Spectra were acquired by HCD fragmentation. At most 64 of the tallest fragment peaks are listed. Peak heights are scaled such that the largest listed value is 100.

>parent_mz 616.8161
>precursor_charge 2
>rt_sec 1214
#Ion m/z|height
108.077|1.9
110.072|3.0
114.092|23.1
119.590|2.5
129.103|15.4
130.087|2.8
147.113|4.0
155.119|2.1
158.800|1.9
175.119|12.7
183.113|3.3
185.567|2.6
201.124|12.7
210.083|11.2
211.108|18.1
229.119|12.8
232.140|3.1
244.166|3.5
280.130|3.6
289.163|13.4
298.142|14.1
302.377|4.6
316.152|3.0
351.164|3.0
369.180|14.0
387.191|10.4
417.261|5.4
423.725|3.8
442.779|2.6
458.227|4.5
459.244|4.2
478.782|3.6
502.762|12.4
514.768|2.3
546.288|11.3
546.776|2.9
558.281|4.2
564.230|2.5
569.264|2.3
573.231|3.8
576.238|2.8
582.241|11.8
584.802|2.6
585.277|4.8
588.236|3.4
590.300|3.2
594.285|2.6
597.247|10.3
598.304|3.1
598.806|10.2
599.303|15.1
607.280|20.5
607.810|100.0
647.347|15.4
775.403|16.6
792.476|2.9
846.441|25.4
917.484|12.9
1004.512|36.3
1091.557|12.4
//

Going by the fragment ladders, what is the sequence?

Neutral precursor mass: 1231.618 Da, from m/z 616.8161 at charge 2+.

For the y series, read from the C-terminus and start from water plus a proton (19.018):
y1 175.119: +156.101 = R
y2 232.140: +57.021 = G
y3 289.163: +57.023 = G
y4 417.261: +128.098 = K
y6 647.347: +230.086 = a gap that could be E + T
y7 775.403: +128.056 = Q
y8 846.441: +71.038 = A
y9 917.484: +71.043 = A
y10 1004.512: +87.028 = S
y11 1091.557: +87.045 = S
Delta mass, final y ion to intact peptide (MH+): 141.07 = V with the terminal +42.01

b fragments, read from the N-terminus, starting with one proton (1.007):
b2 229.119: +228.112 = a gap that could be D + L/I, or E + V, or M + P
b3 316.152: +87.033 = S
b4 387.191: +71.039 = A
b5 458.227: +71.036 = A

These steps get as far as [+42.0106]-VSSAAQ<gap 230.086>KGGR, leaving the gaps open.

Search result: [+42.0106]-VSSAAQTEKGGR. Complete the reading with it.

- TE: calculated 230.090, observed 230.086
The whole peptide comes to 1231.616 Da, against 1231.618 measured.

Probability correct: 99%
Peak labels:
114.092: a1
175.119: y1
201.124: a2
211.108: b2-H2O
229.119: b2
232.140: y2
289.163: y3
298.142: b3-H2O
316.152: b3
369.180: b4-H2O
387.191: b4
417.261: y4
423.725: y8(2+)
458.227: b5
459.244: y9(2+)
502.762: y10(2+)
569.264: b6-NH3
607.810: precursor-H2O(2+)
647.347: y6
775.403: y7
846.441: y8
917.484: y9
1004.512: y10
1091.557: y11